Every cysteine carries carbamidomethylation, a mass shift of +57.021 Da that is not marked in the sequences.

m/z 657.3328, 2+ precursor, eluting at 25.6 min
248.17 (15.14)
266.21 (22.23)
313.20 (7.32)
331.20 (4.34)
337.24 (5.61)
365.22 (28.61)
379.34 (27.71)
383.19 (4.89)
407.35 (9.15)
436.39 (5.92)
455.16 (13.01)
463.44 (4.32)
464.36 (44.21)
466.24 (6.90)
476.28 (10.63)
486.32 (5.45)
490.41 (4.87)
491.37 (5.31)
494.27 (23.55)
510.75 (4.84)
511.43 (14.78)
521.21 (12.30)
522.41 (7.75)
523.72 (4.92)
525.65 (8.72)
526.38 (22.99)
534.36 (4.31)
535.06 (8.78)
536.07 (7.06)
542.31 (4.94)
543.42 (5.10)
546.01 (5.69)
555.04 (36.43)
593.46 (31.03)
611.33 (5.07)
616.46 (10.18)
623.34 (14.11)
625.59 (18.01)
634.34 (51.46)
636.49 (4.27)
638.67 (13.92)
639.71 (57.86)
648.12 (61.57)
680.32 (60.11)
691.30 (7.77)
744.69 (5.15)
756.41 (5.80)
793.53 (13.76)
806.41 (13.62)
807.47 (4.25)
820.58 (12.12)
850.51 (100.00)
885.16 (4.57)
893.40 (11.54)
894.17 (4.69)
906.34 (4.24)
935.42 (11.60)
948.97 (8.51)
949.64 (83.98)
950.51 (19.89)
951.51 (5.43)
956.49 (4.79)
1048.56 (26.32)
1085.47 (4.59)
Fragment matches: 850.51 = y8 | 949.64 = y9 | 648.12 = precursor-H2O++ | 680.32 = y6 | 634.34 = b7 | 464.36 = b5 | 593.46 = y11++ | 365.22 = b4 | 379.34 = y3 | 1048.56 = y10 | 494.27 = y4 | 266.21 = b3 | 950.51 = y9 isotope | 248.17 = b3-H2O | 623.34 = y5 | 793.53 = y7 | 521.21 = b6 | 820.58 = b9 | 935.42 = b10 | 476.28 = y4-H2O | 616.46 = b7-H2O | 691.30 = b8 | 436.39 = a5 | 337.24 = a4
Matches:
1. GAHVVGIGEN[Deamidated]GFR, probability 0.99
Modified residues: deamidation on N10
Calculated monoisotopic mass: 1312.6524 Da
Backbone bonds with an ion: 9 of 12
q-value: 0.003
Source protein: 2,3-diketo-L-gulonate-binding periplasmic protein YiaO (yiaO_4, A0A136WDE6)
Location: 157-169
Species: Anaerotignum neopropionicum
Order not fixed by the main ion series: G1-A2, G11-R13

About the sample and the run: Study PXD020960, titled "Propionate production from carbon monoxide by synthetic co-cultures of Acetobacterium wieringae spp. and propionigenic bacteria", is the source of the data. Species listed for the study: Acetobacterium wieringae and Anaerotignum neopropionicum DSM 3847. The sample: strain: Acetobacterium wieringae strain JM + Anaerotignum neopropionicum DSM 3847; material: cell pellet; treatment: carbon monoxide with 20 mM acetate; medium: basal medium with 1 mM formate, 0.1 g/L yeast extract, 20 mM acetate, CO/N2/CO2 (50:30:20) headspace; time: day 15; extract: SDS lysate, in-gel trypsin digest; fraction: gel slice 3. Proteins were cut into peptides with trypsin. Instrument used: LTQ Orbitrap. Fragmentation used: CID. Expect fragment mass errors of up to 0.5 m/z.